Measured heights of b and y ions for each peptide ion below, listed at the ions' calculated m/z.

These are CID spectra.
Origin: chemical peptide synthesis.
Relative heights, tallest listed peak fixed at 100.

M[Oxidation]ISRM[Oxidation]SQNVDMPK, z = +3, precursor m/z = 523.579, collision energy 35
188.107:1 = y3²⁺
244.166:15 = y2
252.634:1 = b4²⁺
261.127:17 = b2
295.154:3 = y5²⁺
326.151:4 = b5²⁺
348.159:3 = b3
352.176:5 = y6²⁺
369.667:8 = b6²⁺
375.206:17 = y3
416.205:4 = y7²⁺
433.697:28 = b7²⁺
490.233:49 = y4
490.718:49 = b8²⁺
504.260:12 = b4
533.239:1 = y9²⁺
540.252:20 = b9²⁺
589.301:27 = y5
597.766:26 = b10²⁺
611.289:16 = y10²⁺
651.295:1 = b5
654.805:100 = y11²⁺
663.286:35 = b11²⁺
703.344:48 = y6
711.347:16 = y12²⁺
711.812:16 = b12²⁺
738.327:4 = b6
831.403:6 = y7
866.386:3 = b7
918.435:4 = y8
980.429:1 = b8
1065.470:1 = y9
1079.497:1 = b9
1194.524:1 = b10

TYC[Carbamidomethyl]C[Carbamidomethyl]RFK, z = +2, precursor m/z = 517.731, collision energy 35
147.113:1 = y1
265.118:10 = b2
294.181:4 = y2
305.660:1 = y4²⁺
371.144:1 = b5²⁺
385.675:53 = y5²⁺
425.149:3 = b3
444.678:1 = b6²⁺
450.282:6 = y3
467.207:32 = y6²⁺
585.180:1 = b4
610.313:26 = y4
741.281:8 = b5
770.344:100 = y5
888.349:13 = b6
933.407:2 = y6

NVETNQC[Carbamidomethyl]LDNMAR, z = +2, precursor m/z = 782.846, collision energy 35
246.156:16 = y2
343.161:29 = b3
360.179:1 = y6²⁺
377.197:22 = y3
440.194:2 = y7²⁺
444.209:15 = b4
491.239:49 = y4
504.223:5 = y8²⁺
558.252:10 = b5
561.245:7 = y9²⁺
606.266:82 = y5
611.769:7 = y10²⁺
676.290:81 = y11²⁺
686.310:40 = b6
719.350:77 = y6
725.824:24 = y12²⁺
846.341:11 = b7
879.381:100 = y7
959.425:21 = b8
1007.440:49 = y8
1074.452:29 = b9
1121.483:62 = y9
1188.495:15 = b10
1222.530:92 = y10
1319.536:20 = b11
1351.573:67 = y11
1390.573:16 = b12

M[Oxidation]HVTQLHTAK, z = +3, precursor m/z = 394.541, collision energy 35
143.054:1 = b2²⁺
147.113:10 = y1
160.102:1 = y3²⁺
218.150:4 = y2
228.632:18 = y4²⁺
243.112:3 = b4²⁺
285.102:39 = b2
285.174:39 = y5²⁺
307.142:7 = b5²⁺
319.198:28 = y3
349.203:20 = y6²⁺
363.684:100 = b6²⁺
384.170:24 = b3
399.727:17 = y7²⁺
432.213:16 = b7²⁺
449.261:65 = y8²⁺
456.257:43 = y4
482.737:23 = b8²⁺
485.218:10 = b4
517.791:32 = y9²⁺
518.256:65 = b9²⁺
569.341:27 = y5
613.276:24 = b5
697.399:8 = y6
726.360:9 = b6
798.447:4 = y7
863.419:1 = b7
897.515:1 = y8
1035.504:1 = b9